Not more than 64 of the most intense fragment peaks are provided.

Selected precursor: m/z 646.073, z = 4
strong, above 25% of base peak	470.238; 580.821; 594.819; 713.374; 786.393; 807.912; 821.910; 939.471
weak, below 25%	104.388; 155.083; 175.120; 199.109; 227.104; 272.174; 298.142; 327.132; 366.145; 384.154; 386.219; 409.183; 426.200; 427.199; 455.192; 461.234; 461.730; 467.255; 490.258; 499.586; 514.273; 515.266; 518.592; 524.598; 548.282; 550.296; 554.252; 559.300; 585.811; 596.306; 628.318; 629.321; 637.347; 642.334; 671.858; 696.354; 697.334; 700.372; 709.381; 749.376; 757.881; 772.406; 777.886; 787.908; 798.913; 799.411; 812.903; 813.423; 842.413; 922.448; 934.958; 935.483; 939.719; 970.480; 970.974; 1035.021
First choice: RPGRPTGPGGPSAPGGDGAPEAQQNPR
Chance of being right: 99%
Modified residues: none
Formula: C106H169N39O37
Share of listed intensity explained: 81%
From protein: PSP1 C-terminal domain-containing protein (C3Y92_16450, A0A4P6HPN9)
Precursor neutral mass: 2580.263 Da
Order taken from the database: R1-G10, P11-S12, P14-G15
Identified fragments:
mz,ion
175.120,y(1)
272.174,y(2)
386.219,y(3)
514.273,y(4)
642.334,y(5)
713.374,y(6)
842.413,y(7)
939.471,y(8)
470.238,y(8) 2+
697.334,y(14) 2+
467.255,b(10) 2+
559.300,b(12) 2+
594.819,b(13) 2+
671.858,b(15) 2+
700.372,b(16) 2+
757.881,b(17) 2+
786.393,b(18) 2+
524.598,b(18) 3+
821.910,b(19) 2+
548.282,b(19) 3+
934.958,b(21) 2+
970.480,b(22) 2+
922.448,y(8)-NH3
461.234,y(8)-H2O 2+
461.730,y(8)-NH3 2+
550.296,b(12)-H2O 2+
585.811,b(13)-H2O 2+
777.886,b(18)-NH3 2+
812.903,b(19)-H2O 2+
155.083,internal PG
199.109,internal PT
227.104,internal PE
298.142,internal APE
327.132,internal PGGD
384.154,internal PGGDG
426.200,internal PEAQ
455.192,internal PGGDGA
970.974,b(22) 2+ M+1

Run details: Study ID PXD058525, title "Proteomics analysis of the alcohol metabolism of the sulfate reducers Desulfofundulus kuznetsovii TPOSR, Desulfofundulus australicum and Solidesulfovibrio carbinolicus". Conditions of this sample: material: cells; genotype: wild type; treatment: electron donor: ethanol; dose: 20 mM; medium: sulfate basal medium with cobalt and vitamin B12; time: mid-exponential phase. Digestion protease: trypsin. Which instrument and fragmentation? Orbitrap Exploris 480 and HCD.